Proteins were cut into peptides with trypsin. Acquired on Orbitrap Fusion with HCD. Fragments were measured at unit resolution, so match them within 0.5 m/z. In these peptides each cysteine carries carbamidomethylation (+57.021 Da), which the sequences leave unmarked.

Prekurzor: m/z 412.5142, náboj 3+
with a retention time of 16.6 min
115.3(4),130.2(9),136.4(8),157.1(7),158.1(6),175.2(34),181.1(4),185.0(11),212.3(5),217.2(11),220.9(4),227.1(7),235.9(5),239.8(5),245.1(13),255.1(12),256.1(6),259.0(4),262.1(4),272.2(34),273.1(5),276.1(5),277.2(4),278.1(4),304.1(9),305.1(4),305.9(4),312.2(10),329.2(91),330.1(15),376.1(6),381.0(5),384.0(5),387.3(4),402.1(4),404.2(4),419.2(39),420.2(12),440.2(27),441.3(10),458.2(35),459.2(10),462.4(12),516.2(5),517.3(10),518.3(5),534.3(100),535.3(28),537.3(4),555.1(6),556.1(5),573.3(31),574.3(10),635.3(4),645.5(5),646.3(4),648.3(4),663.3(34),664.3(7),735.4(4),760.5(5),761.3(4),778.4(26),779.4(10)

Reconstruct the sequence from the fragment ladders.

For precursor m/z 412.5142 and charge 3+: neutral mass 1234.521 Da.

y series, reading in from the C-terminus, initial value water plus a proton (19.018):
y1 175.2: +156.2 = R
y2 272.2: +97.0 = P
y3 329.2: +57.0 = G
y4 458.2: +129.0 = E
y5 573.3: +115.1 = D
Whole peptide (MH+) minus the last y ion: 662.2 = a gap of unknown composition

The b series goes from the N-terminus, and its starting value is a proton (1.007):
b2 304.1: +303.1 = a gap, perhaps F + R, or M(+15.99) + R
b3 419.2: +115.1 = D
b4 534.3: +115.1 = D
b5 663.3: +129.0 = E
b6 778.4: +115.1 = D

Reading, N- to C-terminus: [303.1]DDEDEGPR (unresolved stretches are given as masses).

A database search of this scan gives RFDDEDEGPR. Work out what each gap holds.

The gap of 303.1 is RF, calculated 303.170.
Total: 1234.521 Da calculated, 1234.521 Da from the precursor.

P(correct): 99%
Assigned peaks: [(157.1, "y1-H2O"), (175.2, "y1"), (272.2, "y2"), (304.1, "b2"), (312.2, "y3-NH3"), (329.2, "y3"), (419.2, "b3"), (420.2, "b3 iso1"), (440.2, "y4-H2O"), (441.3, "y4-H2O iso1"), (458.2, "y4"), (459.2, "y4 iso1"), (517.3, "b4-NH3"), (518.3, "b4-NH3 iso1"), (534.3, "b4"), (535.3, "b4 iso1"), (573.3, "y5"), (574.3, "y5 iso1"), (663.3, "b5"), (664.3, "b5 iso1"), (778.4, "b6"), (779.4, "b6 iso1")]